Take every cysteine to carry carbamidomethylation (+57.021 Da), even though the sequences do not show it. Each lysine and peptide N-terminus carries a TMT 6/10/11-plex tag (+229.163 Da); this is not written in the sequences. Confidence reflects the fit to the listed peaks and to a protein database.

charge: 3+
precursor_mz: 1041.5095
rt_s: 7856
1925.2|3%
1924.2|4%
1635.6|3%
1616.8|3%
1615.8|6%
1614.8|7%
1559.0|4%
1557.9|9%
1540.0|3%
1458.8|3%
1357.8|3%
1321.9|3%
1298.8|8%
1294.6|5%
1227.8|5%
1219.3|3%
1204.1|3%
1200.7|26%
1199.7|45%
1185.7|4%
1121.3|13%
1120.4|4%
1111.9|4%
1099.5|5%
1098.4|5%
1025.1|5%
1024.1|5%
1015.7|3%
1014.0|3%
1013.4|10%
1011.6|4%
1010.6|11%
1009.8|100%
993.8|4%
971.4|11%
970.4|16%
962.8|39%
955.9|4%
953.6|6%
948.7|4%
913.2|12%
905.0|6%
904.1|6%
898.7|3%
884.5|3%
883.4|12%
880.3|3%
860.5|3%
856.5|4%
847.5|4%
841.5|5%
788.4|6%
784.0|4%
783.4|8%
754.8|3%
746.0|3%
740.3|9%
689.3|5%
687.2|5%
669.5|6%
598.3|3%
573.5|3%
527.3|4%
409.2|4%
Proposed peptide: SPLAAATGN(deam)GDEDQGPLVTQSPVDYSFR (highly likely)
Modifications: deamidation on N9
Precursor error: +0.8 ppm
Share of listed intensity explained: 53%
Protein's organism: Paratrimastix pyriformis
Order not fixed by the main ion series: S1-L3, N9-D11, E12-Q14, P22-V23, D24-Y25, S26-R28
Peak assignments: y3 409.2, b3 527.3, b4 598.3, b5 669.5, y5 687.2, b6 740.3, y13²⁺ 754.8, y14²⁺ 783.4, b7 841.5, b16²⁺ 856.5, y7 883.4, y7 13C 884.5, b8 898.7, b17-H2O²⁺ 904.1, b17²⁺ 913.2, b18²⁺ 962.8, y8 970.4, y8 13C 971.4, b9 or b19²⁺ 1013.4, y9 1098.4, b11 1185.7, y10 1199.7, y10 13C 1200.7, y23²⁺ 1227.8, y11 or y25²⁺ 1298.8, b25²⁺ 1357.8, b14 1557.9, b14 13C 1559.0, b15 1614.8, b15 13C 1615.8

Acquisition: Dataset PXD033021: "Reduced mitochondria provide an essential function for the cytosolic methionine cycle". organism=Paratrimastix pyriformis. Sample conditions: material: cells; tmt channels: differential centrifugation subcellular fractions (LOPIT). The digest was prepared with trypsin. Peptides were fragmented with CID and the spectra were recorded on Orbitrap Fusion. Low-resolution MS/MS; allow 0.5 m/z on fragment masses.